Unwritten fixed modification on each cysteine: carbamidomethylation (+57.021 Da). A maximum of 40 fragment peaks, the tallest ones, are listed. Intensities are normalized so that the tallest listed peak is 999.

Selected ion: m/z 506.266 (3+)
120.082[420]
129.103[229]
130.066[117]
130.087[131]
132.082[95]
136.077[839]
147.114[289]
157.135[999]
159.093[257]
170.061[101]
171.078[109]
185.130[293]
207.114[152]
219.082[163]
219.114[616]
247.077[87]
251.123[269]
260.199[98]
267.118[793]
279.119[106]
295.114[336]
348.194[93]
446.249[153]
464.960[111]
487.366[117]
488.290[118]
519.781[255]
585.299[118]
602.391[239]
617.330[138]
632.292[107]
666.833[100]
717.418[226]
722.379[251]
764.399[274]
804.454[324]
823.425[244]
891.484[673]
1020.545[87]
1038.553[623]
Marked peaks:
120.08 → imm F
129.10 → y(1)-H2O
130.09 → y(1)-NH3
136.08 → imm Y
147.11 → y(1)
157.14 → a(2)
185.13 → b(2)
251.12 → int(MF-CO)
260.20 → y(2)
267.12 → int(YM-CO)
279.12 → int(MF)
295.11 → int(YM)
348.19 → b(3)
446.25 → y(8)++
487.37 → y(4)
519.78 → y(9)++
585.30 → y(10)++
602.39 → y(5)
666.83 → y(11)++
717.42 → y(6)
804.45 → y(7)
891.48 → y(8)
1020.55 → y(9)-H2O
1038.55 → y(9)
Top hit: ALYMFSSN[Deamidated]DKVIK
Probability correct: 99%
Alternatives: none in contention
Modified residues: deamidation on N8
Molecular formula: C69H109N15O21S
Theoretical neutral mass: 1515.7643 Da
Intensity explained: 73%
Cleavages seen: 10 of 12
Source protein: Aldehyde dehydrogenase, dimeric NADP-preferring (ALDH3A1, P30838)
Measured neutral mass: 1515.776 Da
Residues the ladder does not order: A1-L2, K10-V11

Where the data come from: Taxon: Homo sapiens. Tandem mass spectra were obtained by HCD.